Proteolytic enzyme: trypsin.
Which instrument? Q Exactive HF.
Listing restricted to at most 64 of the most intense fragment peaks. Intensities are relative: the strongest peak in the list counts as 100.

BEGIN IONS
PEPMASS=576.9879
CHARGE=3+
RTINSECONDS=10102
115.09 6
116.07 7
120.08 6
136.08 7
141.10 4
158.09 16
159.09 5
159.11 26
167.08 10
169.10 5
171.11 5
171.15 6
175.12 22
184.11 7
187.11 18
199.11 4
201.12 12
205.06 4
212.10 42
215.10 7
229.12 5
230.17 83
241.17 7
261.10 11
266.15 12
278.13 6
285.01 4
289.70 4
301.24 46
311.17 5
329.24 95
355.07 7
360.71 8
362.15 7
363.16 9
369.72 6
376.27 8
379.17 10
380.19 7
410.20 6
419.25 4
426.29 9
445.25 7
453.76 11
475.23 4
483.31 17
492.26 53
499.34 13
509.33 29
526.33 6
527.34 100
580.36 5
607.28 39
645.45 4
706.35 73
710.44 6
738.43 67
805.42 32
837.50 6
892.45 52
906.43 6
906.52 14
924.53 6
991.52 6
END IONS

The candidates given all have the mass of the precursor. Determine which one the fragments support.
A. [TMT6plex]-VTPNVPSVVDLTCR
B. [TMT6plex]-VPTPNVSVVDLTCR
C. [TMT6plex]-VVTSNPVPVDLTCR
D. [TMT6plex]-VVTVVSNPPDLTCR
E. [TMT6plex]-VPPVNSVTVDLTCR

B: [TMT6plex]-VPTPNVSVVDLTCR. b and y ion matches: 12 for A, 15 for B, 7 for C, 6 for D and 8 for E.

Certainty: near certain, 99%
Peak labels: 158.09 (y1-NH3) | 159.11 (internal-VS-CO) | 169.10 (internal-VS-H2O) | 171.11 (internal-PT-CO) | 175.12 (y1) | 184.11 (internal-PN-CO) | 187.11 (internal-VS) | 199.11 (internal-PT) | 201.12 (internal-DL-CO) | 205.06 (internal-TC) | 212.10 (internal-PN) | 215.10 (internal-VD) | 229.12 (internal-DL) | 230.17 (cleaved tag) | 261.10 (y2-NH3) | 278.13 (y2) | 301.24 (a1) | 311.17 (internal-PNV) | 329.24 (b1) | 362.15 (y3-NH3) | 379.17 (y3) | 410.20 (internal-PTPN) | 426.29 (b2) | 475.23 (y4-NH3) | 492.26 (y4) | 499.34 (a3) | 509.33 (b3-H2O) | 527.34 (b3) | 607.28 (y5) | 706.35 (y6) | 710.44 (a5) | 738.43 (b5) | 805.42 (y7) | 837.50 (b6) | 892.45 (y8) | 906.52 (b7-H2O) | 924.53 (b7) | 991.52 (y9)